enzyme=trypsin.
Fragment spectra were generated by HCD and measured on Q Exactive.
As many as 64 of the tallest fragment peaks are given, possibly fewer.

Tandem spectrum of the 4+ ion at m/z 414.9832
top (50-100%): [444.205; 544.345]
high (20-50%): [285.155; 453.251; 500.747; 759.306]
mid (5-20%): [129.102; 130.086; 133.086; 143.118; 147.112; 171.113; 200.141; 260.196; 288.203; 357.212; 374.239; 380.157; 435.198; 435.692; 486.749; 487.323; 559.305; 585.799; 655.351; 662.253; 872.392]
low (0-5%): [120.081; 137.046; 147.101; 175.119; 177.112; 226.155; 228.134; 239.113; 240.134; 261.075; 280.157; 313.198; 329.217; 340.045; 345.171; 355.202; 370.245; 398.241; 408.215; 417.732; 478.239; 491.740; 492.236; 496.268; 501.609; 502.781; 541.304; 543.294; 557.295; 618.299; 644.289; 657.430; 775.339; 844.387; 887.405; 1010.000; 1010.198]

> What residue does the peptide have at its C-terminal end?
K, lysine.

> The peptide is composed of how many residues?
15 amino acid residues.

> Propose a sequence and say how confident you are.
- KPGMSRDDLLGINLK: 0.99

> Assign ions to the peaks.
y1 at 147.112, y2 at 260.196, y3 at 374.239, y4 at 487.323, y5 at 544.345, y6 at 657.430, y6^2 at 329.217, b2 at 226.155, b8 at 887.405, b8^2 at 444.205, b9^2 at 500.747, b11^2 at 585.799, y1-H2O at 129.102, y1-NH3 at 130.086, y3-NH3 at 357.212, b3-H2O^2 at 133.086, b8-H2O^2 at 435.198, b8-NH3^2 at 435.692, b9-H2O^2 at 491.740, b9-NH3^2 at 492.236, int. LG-CO at 143.118, int. LG at 171.113, int. IN-CO at 200.141, int. IN at 228.134, int. GIN at 285.155, int. LGIN at 398.241

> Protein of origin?
Malate dehydrogenase (mdh, B8GVT2), residues 84 to 98.

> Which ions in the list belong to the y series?
y1, y2, y3, y4, y5 and y6.

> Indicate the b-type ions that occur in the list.
b2, b8, b9 and b11.